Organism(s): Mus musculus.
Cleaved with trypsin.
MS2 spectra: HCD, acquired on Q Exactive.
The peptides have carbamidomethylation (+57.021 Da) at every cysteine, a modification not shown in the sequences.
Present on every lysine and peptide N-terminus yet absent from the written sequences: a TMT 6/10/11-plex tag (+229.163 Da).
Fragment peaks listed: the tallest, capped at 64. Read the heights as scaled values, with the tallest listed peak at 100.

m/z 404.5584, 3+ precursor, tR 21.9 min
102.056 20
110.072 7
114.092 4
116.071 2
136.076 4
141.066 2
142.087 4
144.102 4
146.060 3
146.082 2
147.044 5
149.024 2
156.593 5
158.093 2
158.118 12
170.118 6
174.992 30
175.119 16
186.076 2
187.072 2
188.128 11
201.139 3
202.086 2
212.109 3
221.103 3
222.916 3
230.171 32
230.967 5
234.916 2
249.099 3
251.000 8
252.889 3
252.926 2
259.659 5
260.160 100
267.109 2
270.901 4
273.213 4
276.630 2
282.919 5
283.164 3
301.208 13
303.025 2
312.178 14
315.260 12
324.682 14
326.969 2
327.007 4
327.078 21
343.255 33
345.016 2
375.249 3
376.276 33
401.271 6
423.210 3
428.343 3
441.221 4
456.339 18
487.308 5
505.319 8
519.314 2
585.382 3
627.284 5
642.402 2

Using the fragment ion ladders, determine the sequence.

Neutral mass 1210.653 Da (precursor m/z 404.5584, 3+).

y ladder from the C-terminus, baseline water + proton = 19.018:
y1 175.119: +156.101 = R
y2 312.178: +137.059 = H
y3 441.221: +129.043 = E
y? 627.284: +186.063 = possibly W, or A + D, or E + G
Difference between MH+ and the last y ion: 584.38 = a gap of unknown composition

With a proton (1.007) as the starting point, the b ladder from the N-terminus reads:
b1 343.255: +342.248 = L/I with the terminal +229.16
b2 456.339: +113.084 = L/I
b3 585.382: +129.043 = E
b4 642.402: +57.020 = G

Across the two ladders, b 642.402 to the complement of y 441.221: 129.04 = E

Assigned peptide LLEGEEHR, theoretical mass 1210.651 Da. The mass differences alone cannot distinguish L from I.

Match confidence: 99%
Fragment ions: 102.056 imm(E); 110.072 imm(H); 156.593 y2^2; 158.093 y1-NH3; 175.119 y1; 212.109 y3-H2O^2; 230.171 intact tag; 276.630 y4-H2O^2; 312.178 y2; 315.260 a1; 343.255 b1; 423.210 y3-H2O; 428.343 a2; 441.221 y3; 456.339 b2; 585.382 b3; 627.284 y5; 642.402 b4